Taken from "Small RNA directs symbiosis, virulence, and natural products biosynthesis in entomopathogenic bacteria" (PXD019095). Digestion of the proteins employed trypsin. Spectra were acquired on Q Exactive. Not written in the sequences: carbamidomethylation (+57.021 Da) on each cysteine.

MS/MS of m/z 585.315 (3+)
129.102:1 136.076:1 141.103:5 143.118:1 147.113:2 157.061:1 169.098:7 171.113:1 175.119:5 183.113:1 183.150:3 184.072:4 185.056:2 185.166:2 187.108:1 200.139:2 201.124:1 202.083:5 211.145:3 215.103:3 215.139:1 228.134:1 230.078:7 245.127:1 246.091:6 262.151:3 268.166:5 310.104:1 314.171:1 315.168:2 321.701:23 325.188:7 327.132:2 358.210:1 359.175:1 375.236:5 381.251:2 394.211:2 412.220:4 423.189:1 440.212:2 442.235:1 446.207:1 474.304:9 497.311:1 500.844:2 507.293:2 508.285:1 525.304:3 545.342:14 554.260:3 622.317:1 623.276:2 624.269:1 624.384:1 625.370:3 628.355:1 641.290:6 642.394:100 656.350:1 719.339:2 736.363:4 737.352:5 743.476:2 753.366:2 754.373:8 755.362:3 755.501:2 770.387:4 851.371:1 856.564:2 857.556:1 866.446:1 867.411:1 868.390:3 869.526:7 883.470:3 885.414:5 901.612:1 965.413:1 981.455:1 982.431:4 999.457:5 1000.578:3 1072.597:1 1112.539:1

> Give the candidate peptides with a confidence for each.
NDPLNSLMNIPAVLSR
How sure: 0.99

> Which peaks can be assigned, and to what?
- 141.103: int PA-CO
- 143.118: int AV-CO
- 169.098: int PA
- 171.113: int AV
- 175.119: y1
- 183.113: int SL-H2O
- 183.150: int PL-CO
- 200.139: int LN-CO
- 201.124: int SL
- 202.083: a2
- 211.145: int PL
- 228.134: int LN
- 230.078: b2
- 245.127: y2-NH3
- 246.091: int MN
- 262.151: y2
- 268.166: int PAV
- 310.104: b3-NH3
- 315.168: int LNS
- 321.701: y6^2
- 325.188: int PLN
- 327.132: b3
- 358.210: y3-NH3
- 359.175: int LMN
- 375.236: y3
- 381.251: int IPAV
- 412.220: a4
- 423.189: b4-NH3
- 440.212: b4
- 446.207: int NSLM
- 474.304: y4
- 525.304: int PLNSL
- 545.342: y5
- 554.260: b5
- 623.276: b6-H2O
- 624.269: b6-NH3
- 624.384: y6-H2O
- 625.370: y6-NH3
- 641.290: b6
- 642.394: y6
- 656.350: int PLNSLM
- 736.363: b7-H2O
- 737.352: b7-NH3
- 754.373: b7
- 867.411: b8-H2O
- 868.390: b8-NH3
- 869.526: y8
- 885.414: b8
- 981.455: b9-H2O
- 982.431: b9-NH3
- 999.457: b9
- 1112.539: b10

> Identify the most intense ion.
Ion y6 is the peak at m/z 642.394: the last 6 residues (PAVLSR), charge 1+.